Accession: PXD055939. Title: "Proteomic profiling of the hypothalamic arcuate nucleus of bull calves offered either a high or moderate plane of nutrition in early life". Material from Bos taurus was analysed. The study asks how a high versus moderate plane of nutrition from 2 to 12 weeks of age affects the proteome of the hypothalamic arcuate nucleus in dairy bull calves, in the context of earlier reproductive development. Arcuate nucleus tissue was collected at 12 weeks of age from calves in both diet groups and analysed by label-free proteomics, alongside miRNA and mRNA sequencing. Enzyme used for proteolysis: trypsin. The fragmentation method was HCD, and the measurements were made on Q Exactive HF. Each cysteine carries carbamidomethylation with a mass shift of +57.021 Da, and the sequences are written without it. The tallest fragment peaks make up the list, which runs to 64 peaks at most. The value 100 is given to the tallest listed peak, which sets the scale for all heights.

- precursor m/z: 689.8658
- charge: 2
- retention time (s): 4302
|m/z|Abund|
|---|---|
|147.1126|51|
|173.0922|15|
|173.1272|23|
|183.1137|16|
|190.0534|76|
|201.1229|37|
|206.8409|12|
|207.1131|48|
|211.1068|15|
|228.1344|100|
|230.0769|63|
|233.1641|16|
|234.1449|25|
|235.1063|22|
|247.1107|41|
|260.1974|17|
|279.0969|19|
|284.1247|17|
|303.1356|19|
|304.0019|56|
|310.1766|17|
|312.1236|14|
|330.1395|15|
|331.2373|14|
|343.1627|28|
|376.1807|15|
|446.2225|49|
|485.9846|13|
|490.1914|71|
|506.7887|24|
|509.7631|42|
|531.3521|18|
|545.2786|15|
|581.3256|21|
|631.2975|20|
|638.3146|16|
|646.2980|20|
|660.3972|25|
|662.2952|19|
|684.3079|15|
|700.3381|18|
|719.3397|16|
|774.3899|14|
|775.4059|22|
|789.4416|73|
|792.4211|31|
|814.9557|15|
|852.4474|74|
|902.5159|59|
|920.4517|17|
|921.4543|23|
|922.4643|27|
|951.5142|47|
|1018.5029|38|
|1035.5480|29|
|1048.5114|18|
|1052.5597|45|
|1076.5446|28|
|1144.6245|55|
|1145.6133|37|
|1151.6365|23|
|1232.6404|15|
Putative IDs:
- FSGGQLEESLALK (prob. 0.99)
Elemental formula: C61H99N15O21
Precursor mass error: +2.2 ppm
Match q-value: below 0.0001
Order taken from the database: F1-S2, G3-Q5, S9-L10
Annotated peaks: 147.1126 -> y1; 207.1131 -> a2; 235.1063 -> b2; 260.1974 -> y2; 330.1395 -> int SGGQ; 331.2373 -> y3; 506.7887 -> y9-H2O^2; 531.3521 -> y5; 660.3972 -> y6; 719.3397 -> b7; 789.4416 -> y7; 902.5159 -> y8; 1048.5114 -> b10; 1144.6245 -> y11; 1232.6404 -> b12